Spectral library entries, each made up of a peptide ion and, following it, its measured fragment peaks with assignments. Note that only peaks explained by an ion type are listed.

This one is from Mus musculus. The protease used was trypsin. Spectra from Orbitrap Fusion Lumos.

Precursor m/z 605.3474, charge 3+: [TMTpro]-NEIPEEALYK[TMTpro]
102.055 / 89 (E immonium)
136.076 / 169 (Y immonium)
157.134 / 28 (int AL-28)
173.093 / 19 (int EA-28)
185.129 / 11 (int AL)
199.109 / 155 (int PE-28)
201.087 / 19 (int EA)
227.103 / 374 (int PE)
259.094 / 27 (int EE)
305.217 / 48 (tag ion)
307.695 / 14 (y2^2)
312.119 / 19 (int EEA-18)
330.131 / 30 (int EEA)
338.135 / 12 (int PEE-18)
356.146 / 375 (int PEE)
391.267 / 12 (a1)
419.258 / 108 (b1)
427.184 / 102 (int PEEA)
451.321 / 394 (y1)
520.307 / 136 (a2)
548.301 / 839 (b2)
614.385 / 526 (y2)
633.391 / 168 (a3)
643.377 / 16 (b3-18)
661.386 / 999 (b3)
727.472 / 126 (y3)
887.481 / 107 (b5)
927.555 / 14 (y5)
1016.515 / 62 (b6)
1087.566 / 38 (b7)
Match confidence: 0.99

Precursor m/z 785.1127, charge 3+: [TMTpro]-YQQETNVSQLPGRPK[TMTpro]
136.076 / 367 (Y immonium)
440.283 / 464 (a1)
468.279 / 520 (b1)
548.374 / 584 (y2)
596.339 / 444 (b2)
724.405 / 297 (b3)
841.530 / 459 (y5-17)
853.446 / 516 (b4)
858.550 / 999 (y5)
1068.529 / 305 (b6)
1186.731 / 764 (y8)
Match confidence: 0.99